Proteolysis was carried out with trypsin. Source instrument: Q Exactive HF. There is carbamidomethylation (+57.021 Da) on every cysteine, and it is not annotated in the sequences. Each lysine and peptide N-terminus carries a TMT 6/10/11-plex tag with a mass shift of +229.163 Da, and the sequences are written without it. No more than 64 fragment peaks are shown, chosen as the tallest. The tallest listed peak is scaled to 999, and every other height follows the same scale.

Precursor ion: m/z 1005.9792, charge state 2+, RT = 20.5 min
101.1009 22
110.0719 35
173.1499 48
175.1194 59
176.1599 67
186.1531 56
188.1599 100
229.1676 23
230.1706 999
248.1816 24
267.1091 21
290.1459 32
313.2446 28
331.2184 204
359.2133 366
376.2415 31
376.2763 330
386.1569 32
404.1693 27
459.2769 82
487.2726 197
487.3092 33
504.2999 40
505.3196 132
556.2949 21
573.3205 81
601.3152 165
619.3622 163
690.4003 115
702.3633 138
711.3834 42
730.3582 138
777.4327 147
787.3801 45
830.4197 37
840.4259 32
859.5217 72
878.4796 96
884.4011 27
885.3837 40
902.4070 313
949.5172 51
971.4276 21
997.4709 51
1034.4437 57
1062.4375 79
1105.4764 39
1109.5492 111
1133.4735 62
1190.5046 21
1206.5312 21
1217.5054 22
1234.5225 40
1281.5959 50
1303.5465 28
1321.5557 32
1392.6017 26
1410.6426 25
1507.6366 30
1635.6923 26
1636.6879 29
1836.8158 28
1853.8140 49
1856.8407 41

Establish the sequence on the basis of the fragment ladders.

Taking the precursor at m/z 1005.9792 with its charge of 2+, we get a neutral mass of 2009.944 Da.

Series: y; read from: C-terminus; start: water plus a proton (19.018):
y1 376.2763: +357.2585 = K(+229.16)
y2 505.3196: +129.0433 = E
y3 619.3622: +114.0426 = N
y4 690.4003: +71.0381 = A
y5 777.4327: +87.0324 = S
y6 878.4796: +101.0469 = T
y7 949.5172: +71.0376 = A
y8 1109.5492: +160.0320 = C(+57.02)
y10 1281.5959: +172.0467 = a gap (could be D + G, in either order)
y11 1410.6426: +129.0467 = E
From the end of the y ladder to the whole peptide (MH+): 600.31 = residues left unassigned

We read the b series from the N-terminus, starting from a proton (1.007):
b1 359.2133: +358.2060 = E with the terminal +229.16
b2 487.2726: +128.0593 = Q
b3 601.3152: +114.0426 = N
b4 730.3582: +129.0430 = E
b5 787.3801: +57.0219 = G
b6 902.4070: +115.0269 = D
b7 1062.4375: +160.0305 = C(+57.02)
b8 1133.4735: +71.0360 = A
b9 1234.5225: +101.0490 = T
b10 1321.5557: +87.0332 = S
b11 1392.6017: +71.0460 = A
b13 1635.6923: +243.0906 = a gap (could be D + Q, or E + N, or G + W, in either order)
How far from the last b ion to MH+ minus water? 357.25 = K(+229.16)

Calculated mass 2009.937 Da; matched peptide EQNEGDCATSANEK.

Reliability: 0.99
Explained peaks: 230.1706 intact tag | 331.2184 a1 | 359.2133 b1 | 376.2763 y1 | 459.2769 a2 | 487.2726 b2 | 487.3092 y2-H2O | 505.3196 y2 | 573.3205 a3 | 601.3152 b3 | 619.3622 y3 | 690.4003 y4 | 702.3633 a4 | 730.3582 b4 | 777.4327 y5 | 787.3801 b5 | 878.4796 y6 | 884.4011 b6-H2O | 885.3837 b6-NH3 | 902.4070 b6 | 949.5172 y7 | 997.4709 precursor-NH3++ | 1034.4437 a7 | 1062.4375 b7 | 1105.4764 a8 | 1109.5492 y8 | 1133.4735 b8 | 1206.5312 a9 | 1217.5054 b9-NH3 | 1234.5225 b9 | 1281.5959 y10 | 1303.5465 b10-H2O | 1321.5557 b10 | 1392.6017 b11 | 1410.6426 y11 | 1635.6923 b13 | 1636.6879 b13 13C